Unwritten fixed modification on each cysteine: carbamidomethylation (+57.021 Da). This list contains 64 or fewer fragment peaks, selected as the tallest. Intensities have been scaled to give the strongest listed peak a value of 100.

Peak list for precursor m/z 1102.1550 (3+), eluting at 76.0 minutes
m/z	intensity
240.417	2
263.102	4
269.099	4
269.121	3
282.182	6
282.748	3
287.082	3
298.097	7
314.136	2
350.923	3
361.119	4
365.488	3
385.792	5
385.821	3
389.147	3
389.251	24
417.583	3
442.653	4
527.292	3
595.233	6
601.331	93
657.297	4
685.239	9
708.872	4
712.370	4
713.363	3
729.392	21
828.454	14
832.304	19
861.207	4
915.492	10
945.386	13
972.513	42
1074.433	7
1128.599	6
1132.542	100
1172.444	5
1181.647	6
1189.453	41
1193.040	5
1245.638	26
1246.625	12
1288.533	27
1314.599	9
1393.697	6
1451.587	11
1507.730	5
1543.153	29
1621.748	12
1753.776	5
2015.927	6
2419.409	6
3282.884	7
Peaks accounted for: 263.102 (DF internal) | 298.097 (b2) | 314.136 (PDT internal) | 361.119 (MND internal) | 389.251 (y3) | 595.233 (b10++) | 601.331 (y5) | 685.239 (b6) | 712.370 (y6-NH3) | 729.392 (y6) | 828.454 (y7) | 832.304 (b7) | 915.492 (y8) | 945.386 (b8) | 972.513 (y9) | 1074.433 (b9) | 1132.542 (y10) | 1172.444 (b10-NH3) | 1189.453 (b10) | 1245.638 (y11) | 1288.533 (b11) | 1451.587 (b12) | 1507.730 (y13) | 1621.748 (y14)
Possible identities:
  CHANSDFLEDVYTMNDFICGSVQPDTLR (prob. 0.99)
Formula: C140H210N38O49S3; Error: +4.9 ppm; Bonds covered: 18 of 27; Protein: Beta-galactosidase (lacZ, A0A0B7GXG2); Order not shown by the fragments: C1-H2, A3-D6, T13-M14, D16-F17, P24-D25, T26-R28

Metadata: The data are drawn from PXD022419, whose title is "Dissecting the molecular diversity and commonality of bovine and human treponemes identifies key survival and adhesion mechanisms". Experimental condition: organism: Treponema phagedenis; material: cell pellet. Protein digestion was performed with trypsin. Spectrometer: Q Exactive.